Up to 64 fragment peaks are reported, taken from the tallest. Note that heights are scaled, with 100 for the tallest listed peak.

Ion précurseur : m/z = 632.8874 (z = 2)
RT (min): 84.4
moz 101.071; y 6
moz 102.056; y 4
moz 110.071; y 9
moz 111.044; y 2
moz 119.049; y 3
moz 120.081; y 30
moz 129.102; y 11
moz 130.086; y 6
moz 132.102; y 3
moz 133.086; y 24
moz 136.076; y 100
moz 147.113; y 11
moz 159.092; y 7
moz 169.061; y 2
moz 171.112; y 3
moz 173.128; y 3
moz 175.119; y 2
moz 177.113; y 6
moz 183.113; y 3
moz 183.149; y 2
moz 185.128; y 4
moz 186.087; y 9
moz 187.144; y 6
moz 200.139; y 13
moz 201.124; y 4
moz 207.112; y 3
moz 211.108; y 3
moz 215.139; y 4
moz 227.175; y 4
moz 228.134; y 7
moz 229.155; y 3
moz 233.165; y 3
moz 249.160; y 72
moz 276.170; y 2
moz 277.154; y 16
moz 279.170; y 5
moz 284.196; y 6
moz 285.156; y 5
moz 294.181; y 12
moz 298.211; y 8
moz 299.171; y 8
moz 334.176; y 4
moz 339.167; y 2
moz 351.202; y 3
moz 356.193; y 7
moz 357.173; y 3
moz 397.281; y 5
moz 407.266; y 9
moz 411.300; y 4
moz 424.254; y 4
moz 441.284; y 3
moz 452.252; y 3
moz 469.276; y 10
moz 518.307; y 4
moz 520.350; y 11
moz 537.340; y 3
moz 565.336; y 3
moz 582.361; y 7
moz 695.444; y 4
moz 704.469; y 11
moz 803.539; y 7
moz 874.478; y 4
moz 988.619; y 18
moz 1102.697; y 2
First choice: YLGQVAILLFK
P(correct): 0.99
Theoretical neutral mass: 1263.7591 Da
Bonds covered: 8 of 10
Specificity: one end was not made by the enzyme
Residues the ladder does not order: Y1-L2, A6-I7
Annotation: 147.113 -> y1, 294.181 -> y2, 407.266 -> y3, 520.350 -> y4, 704.469 -> y6, 803.539 -> y7, 988.619 -> y9, 277.154 -> b2, 334.176 -> b3, 129.102 -> y1-H2O, 130.086 -> y1-NH3, 276.170 -> y2-H2O, 249.160 -> a2, 171.112 -> int LG, 185.128 -> int AI, 186.087 -> int GQ, 200.139 -> int QV-CO, 227.175 -> int IL, 228.134 -> int QV, 284.196 -> int VAI, 285.156 -> int GQV, 298.211 -> int AIL, 299.171 -> int LGQ, 356.193 -> int GQVA, 397.281 -> int VAIL, 411.300 -> int AILL, 101.071 -> immonium Q, 120.081 -> immonium F, 136.076 -> immonium Y

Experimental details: The biological material was derived from Drosophila melanogaster. Enzymatic digestion was performed using trypsin. Instrument = Q Exactive; fragmentation = HCD.